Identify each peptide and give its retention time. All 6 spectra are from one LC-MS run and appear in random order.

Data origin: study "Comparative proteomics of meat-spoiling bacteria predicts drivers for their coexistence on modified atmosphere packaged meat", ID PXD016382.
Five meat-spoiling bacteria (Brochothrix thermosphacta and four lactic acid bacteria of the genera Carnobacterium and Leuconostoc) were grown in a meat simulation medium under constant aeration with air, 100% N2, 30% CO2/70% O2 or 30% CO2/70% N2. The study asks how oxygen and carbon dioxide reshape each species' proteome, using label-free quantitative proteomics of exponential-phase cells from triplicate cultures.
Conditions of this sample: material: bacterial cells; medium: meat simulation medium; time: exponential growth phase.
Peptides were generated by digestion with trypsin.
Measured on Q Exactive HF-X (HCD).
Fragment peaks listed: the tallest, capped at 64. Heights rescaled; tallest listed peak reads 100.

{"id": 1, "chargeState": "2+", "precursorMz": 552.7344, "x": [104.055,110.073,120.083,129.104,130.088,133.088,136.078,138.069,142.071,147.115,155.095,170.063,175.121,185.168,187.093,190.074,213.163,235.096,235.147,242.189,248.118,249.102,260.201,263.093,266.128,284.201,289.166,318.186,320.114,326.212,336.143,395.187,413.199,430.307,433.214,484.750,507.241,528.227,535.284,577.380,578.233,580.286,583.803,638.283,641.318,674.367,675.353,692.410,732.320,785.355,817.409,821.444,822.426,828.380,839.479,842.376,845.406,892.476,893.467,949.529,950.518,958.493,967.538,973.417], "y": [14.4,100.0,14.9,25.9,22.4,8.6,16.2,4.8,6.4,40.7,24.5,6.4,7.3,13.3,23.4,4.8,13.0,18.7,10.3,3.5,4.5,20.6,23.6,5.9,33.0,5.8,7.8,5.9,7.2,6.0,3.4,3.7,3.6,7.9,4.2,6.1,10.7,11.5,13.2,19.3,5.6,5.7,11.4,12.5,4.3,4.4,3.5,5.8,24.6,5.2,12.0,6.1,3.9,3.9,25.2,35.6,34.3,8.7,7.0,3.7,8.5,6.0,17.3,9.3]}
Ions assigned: 175.121 (y1 +R) | 289.166 (y2 +N) | 507.241 (y4 +SM) | 638.283 (y5 +M) | 785.355 (y6 +F) | 842.376 (y7 +G) | 973.417 (y8 +M) | 263.093 (b2 +MM) | 320.114 (b3 +G) | 235.096 (a2) | 104.055 (immonium M) | 120.083 (immonium F)
Potential peptides:
  MMGFMSMNR (confident)
Looks chimeric with: HQFDFGLIK [z=2] - 147.115 (y1) | 260.201 (y2) | 266.128 (b2) | 413.199 (b3) | 430.307 (y4) | 528.227 (b4) | 577.380 (y5) | 692.410 (y6) | 732.320 (b6) | 839.479 (y7) | 845.406 (b7) | 958.493 (b8) | 967.538 (y8)
RT (min): 48.9

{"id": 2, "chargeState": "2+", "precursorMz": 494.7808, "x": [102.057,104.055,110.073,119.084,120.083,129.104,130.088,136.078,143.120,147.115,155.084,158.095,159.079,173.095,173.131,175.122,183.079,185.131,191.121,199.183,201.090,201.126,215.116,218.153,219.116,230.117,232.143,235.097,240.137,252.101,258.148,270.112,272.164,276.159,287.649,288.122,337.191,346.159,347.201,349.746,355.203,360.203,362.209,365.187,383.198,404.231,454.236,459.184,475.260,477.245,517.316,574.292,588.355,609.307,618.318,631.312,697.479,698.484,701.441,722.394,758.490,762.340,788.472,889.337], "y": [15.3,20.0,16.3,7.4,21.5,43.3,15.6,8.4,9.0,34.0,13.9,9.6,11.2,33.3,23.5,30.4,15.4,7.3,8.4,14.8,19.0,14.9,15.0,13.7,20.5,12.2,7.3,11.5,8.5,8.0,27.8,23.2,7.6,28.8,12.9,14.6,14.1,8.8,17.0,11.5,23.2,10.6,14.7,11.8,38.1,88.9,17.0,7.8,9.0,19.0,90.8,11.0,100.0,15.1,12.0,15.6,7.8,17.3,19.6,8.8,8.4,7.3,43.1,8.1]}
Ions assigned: 175.122 (y1 +R) | 404.231 (y4 +GAT) | 517.316 (y5 +L) | 588.355 (y6 +A) | 701.441 (y7 +L) | 788.472 (y8 +S) | 201.090 (b2 +EA) | 288.122 (b3 +S) | 158.095 (y1-NH3) | 183.079 (b2-H2O) | 270.112 (b3-H2O) | 383.198 (b4-H2O) | 454.236 (b5-H2O) | 102.057 (a1) | 173.095 (a2) | 159.079 (int. AS) | 173.131 (int. SL-CO) | 185.131 (int. LA) | 201.126 (int. SL) | 230.117 (int. GAT) | 272.164 (int. ASL)
Potential peptides:
  EASLALGATR (confident)
RT (min): 36.3

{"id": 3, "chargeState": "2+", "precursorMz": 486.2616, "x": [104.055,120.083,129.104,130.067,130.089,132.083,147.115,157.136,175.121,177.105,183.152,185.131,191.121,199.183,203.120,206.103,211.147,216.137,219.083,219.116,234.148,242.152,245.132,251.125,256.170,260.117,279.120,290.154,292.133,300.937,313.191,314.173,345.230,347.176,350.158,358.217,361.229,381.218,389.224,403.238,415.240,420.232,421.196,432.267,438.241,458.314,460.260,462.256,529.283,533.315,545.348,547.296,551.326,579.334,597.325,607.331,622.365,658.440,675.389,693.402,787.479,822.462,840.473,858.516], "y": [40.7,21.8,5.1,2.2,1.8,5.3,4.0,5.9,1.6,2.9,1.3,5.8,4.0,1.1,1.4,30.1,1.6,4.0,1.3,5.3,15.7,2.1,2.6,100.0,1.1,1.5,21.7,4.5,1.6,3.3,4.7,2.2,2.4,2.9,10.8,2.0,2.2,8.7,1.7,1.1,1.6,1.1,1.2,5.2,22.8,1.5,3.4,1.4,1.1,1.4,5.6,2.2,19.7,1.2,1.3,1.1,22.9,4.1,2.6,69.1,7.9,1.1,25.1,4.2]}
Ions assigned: 147.115 (y1 +K) | 234.148 (y2 +S) | 381.218 (y3 +F) | 438.241 (y4 +G) | 551.326 (y5 +L) | 622.365 (y6 +A) | 693.402 (y7 +A) | 840.473 (y8 +F) | 279.120 (b2 +MF) | 350.158 (b3 +A) | 421.196 (b4 +A) | 129.104 (y1-H2O) | 130.089 (y1-NH3) | 216.137 (y2-H2O) | 420.232 (y4-H2O) | 533.315 (y5-H2O) | 675.389 (y7-H2O) | 822.462 (y8-H2O) | 251.125 (a2) | 191.121 (int. FA-CO) | 219.116 (int. FA) | 242.152 (int. ALG) | 256.170 (int. AAL) | 290.154 (int. FAA) | 292.133 (int. GFS) | 313.191 (int. AALG) | 389.224 (int. ALGF) | 403.238 (int. FAAL) | 104.055 (immonium M) | 120.083 (immonium F)
Potential peptides:
  MFAALGFSK (confident)
Looks chimeric with: LAELSLGLR [z=2] - 175.121 (y1) | 185.131 (b2) | 314.173 (b3) | 345.230 (y3) | 458.314 (y4) | 545.348 (y5) | 787.479 (y7) | 858.516 (y8)
RT (min): 51.0

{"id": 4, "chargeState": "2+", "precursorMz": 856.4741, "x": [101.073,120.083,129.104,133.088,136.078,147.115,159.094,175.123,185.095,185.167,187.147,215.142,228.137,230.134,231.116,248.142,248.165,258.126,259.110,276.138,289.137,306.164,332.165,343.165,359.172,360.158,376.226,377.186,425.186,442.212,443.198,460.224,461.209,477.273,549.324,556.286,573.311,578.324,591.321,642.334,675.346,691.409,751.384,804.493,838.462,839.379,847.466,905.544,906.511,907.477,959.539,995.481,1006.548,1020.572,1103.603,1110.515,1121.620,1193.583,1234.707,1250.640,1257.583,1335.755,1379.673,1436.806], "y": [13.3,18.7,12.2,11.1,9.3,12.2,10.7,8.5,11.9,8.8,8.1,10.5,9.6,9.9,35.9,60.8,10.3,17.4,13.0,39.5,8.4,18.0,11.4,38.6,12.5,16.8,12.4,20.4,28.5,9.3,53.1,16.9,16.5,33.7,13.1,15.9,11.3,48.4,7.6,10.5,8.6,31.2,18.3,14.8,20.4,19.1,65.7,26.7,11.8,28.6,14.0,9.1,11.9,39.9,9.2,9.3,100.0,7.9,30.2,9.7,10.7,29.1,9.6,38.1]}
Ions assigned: 147.115 (y1 +K) | 248.165 (y2 +T) | 376.226 (y3 +Q) | 477.273 (y4 +T) | 578.324 (y5 +T) | 691.409 (y6 +L) | 804.493 (y7 +L) | 905.544 (y8 +T) | 1020.572 (y9 +D) | 1121.620 (y10 +T) | 1234.707 (y11 +L) | 1335.755 (y12 +T) | 1436.806 (y13 +T) | 276.138 (b2 +QF) | 377.186 (b3 +T) | 591.321 (b5 +TL) | 129.104 (y1-H2O) | 1103.603 (y10-H2O) | 258.126 (b2-H2O) | 259.110 (b2-NH3) | 360.158 (b3-NH3) | 460.224 (b4-H2O) | 461.209 (b4-NH3) | 573.311 (b5-H2O) | 675.346 (b6-NH3) | 101.073 (a1) | 248.142 (a2) | 847.466 (precursor-H2O^2) | 187.147 (int. TL-CO) | 215.142 (int. TL) | 120.083 (immonium F)
Potential peptides:
  QFTTLTDTLLTTQTK (confident)
RT (min): 53.8

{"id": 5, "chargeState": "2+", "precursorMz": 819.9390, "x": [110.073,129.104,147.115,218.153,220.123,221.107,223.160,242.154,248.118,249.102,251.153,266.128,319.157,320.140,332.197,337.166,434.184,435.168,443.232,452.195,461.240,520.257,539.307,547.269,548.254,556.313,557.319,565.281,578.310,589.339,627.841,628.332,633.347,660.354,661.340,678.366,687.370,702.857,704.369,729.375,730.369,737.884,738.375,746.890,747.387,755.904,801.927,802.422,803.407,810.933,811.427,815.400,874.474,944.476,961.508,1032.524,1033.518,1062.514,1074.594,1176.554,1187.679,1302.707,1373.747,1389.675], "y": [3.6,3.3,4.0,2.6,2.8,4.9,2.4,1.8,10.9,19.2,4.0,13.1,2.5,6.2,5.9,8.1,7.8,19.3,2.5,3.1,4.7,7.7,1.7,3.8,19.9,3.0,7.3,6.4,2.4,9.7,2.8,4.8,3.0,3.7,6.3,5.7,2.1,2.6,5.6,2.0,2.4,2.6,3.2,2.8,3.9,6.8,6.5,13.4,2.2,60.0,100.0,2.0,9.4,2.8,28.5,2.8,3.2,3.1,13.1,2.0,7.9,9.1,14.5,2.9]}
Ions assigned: 147.115 (y1 +K) | 218.153 (y2 +A) | 332.197 (y3 +N) | 461.240 (y4 +E) | 589.339 (y5 +K) | 704.369 (y6 +D) | 874.474 (y8 +GI) | 961.508 (y9 +S) | 1074.594 (y10 +I) | 1187.679 (y11 +L) | 1302.707 (y12 +D) | 1373.747 (y13 +A) | 687.370 (y13^2) | 755.904 (y14^2 +H) | 266.128 (b2 +QH) | 337.166 (b3 +A) | 452.195 (b4 +D) | 565.281 (b5 +L) | 678.366 (b6 +I) | 746.890 (b14^2) | 129.104 (y1-H2O) | 443.232 (y4-H2O) | 944.476 (y9-NH3) | 248.118 (b2-H2O) | 249.102 (b2-NH3) | 319.157 (b3-H2O) | 320.140 (b3-NH3) | 434.184 (b4-H2O) | 435.168 (b4-NH3) | 547.269 (b5-H2O) | 548.254 (b5-NH3) | 660.354 (b6-H2O) | 661.340 (b6-NH3) | 747.387 (b7-H2O) | 1032.524 (b10-H2O) | 1033.518 (b10-NH3) | 702.857 (b13-NH3^2) | 737.884 (b14-H2O^2) | 738.375 (b14-NH3^2) | 810.933 (precursor-H2O^2) | 811.427 (precursor-NH3^2) | 110.073 (immonium H)
Potential peptides:
  QHADLISGIDKENAK (confident)
RT (min): 33.8

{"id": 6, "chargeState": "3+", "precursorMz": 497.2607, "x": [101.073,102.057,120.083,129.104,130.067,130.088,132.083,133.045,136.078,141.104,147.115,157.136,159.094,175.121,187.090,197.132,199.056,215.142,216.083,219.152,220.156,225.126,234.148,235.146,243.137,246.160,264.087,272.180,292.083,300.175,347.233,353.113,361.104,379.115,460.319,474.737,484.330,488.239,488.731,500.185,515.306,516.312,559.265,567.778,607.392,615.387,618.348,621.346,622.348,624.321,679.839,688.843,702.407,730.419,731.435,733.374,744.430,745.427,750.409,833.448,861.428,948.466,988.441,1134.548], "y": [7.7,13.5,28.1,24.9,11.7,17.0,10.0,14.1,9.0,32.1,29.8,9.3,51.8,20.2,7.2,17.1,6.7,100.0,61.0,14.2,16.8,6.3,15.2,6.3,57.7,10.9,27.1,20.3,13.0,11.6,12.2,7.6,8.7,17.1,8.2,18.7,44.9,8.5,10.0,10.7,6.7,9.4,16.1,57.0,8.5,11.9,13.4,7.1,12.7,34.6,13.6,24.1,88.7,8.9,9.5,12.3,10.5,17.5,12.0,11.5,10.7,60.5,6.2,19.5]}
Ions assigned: 147.115 (y1 +K) | 618.348 (y4 +RWE) | 733.374 (y5 +D) | 861.428 (y6 +Q) | 948.466 (y7 +S) | 474.737 (y7^2) | 1134.548 (y8 +W) | 567.778 (y8^2) | 624.321 (y9^2 +I) | 688.843 (y10^2 +E) | 243.137 (b2 +IE) | 129.104 (y1-H2O) | 130.088 (y1-NH3) | 559.265 (y8-NH3^2) | 679.839 (y10-H2O^2) | 225.126 (b2-H2O) | 215.142 (a2) | 272.180 (int. IW-CO) | 300.175 (int. IW) | 101.073 (immonium Q) | 102.057 (immonium E) | 159.094 (immonium W)
Potential peptides:
  IEIWSQDRWEK (confident)
Looks chimeric with: C(cam)MSMPLVR [z=2] - 175.121 (y1) | 292.083 (b2) | 379.115 (b3) | 484.330 (y4) | 702.407 (y6) | 833.448 (y7)
RT (min): 44.4